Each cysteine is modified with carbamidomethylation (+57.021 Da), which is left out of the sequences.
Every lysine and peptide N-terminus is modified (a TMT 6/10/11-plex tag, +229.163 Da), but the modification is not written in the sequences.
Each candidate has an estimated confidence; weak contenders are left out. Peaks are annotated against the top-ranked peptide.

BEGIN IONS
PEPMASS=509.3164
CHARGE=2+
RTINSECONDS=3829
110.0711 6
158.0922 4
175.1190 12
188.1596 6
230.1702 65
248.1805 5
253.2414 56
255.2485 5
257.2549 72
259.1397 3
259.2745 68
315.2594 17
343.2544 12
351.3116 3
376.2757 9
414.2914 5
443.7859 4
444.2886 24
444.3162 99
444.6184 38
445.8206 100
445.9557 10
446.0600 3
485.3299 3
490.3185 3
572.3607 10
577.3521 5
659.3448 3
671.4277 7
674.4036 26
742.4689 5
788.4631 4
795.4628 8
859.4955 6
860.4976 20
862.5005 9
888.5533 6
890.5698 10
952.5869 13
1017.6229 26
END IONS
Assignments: 175.1190 -> y1 | 343.2544 -> b1 | 414.2914 -> b2 | 485.3299 -> b3 | 572.3607 -> b4 | 671.4277 -> b5 | 742.4689 -> b6 | 158.0922 -> y1-NH3 | 259.1397 -> y2-NH3 | 315.2594 -> a1 | 1017.6229 -> parent | 230.1702 -> whole tag
Best candidate: LAASVATR (90%)
PTMs: only the fixed ones; Monoisotopic mass: 1016.6181 Da; Mass error: +0.1 ppm; Explained intensity: 21%; Bond coverage: 7 of 7; Species: Mytilus galloprovincialis; Precursor neutral mass: 1016.618 Da

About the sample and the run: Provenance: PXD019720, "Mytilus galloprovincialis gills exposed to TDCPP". Sample species: Mytilus galloprovincialis. Recorded for this sample: run type: fraction series; material: gills; mixed conditions: control, solvent control (acetone) and TDCPP 10 µg/L at 7 and 28 days; extract: high pH reversed-phase peptide fraction; fraction: fraction 6. The peptides result from digestion with trypsin. What were the spectra measured on? LTQ Orbitrap Elite.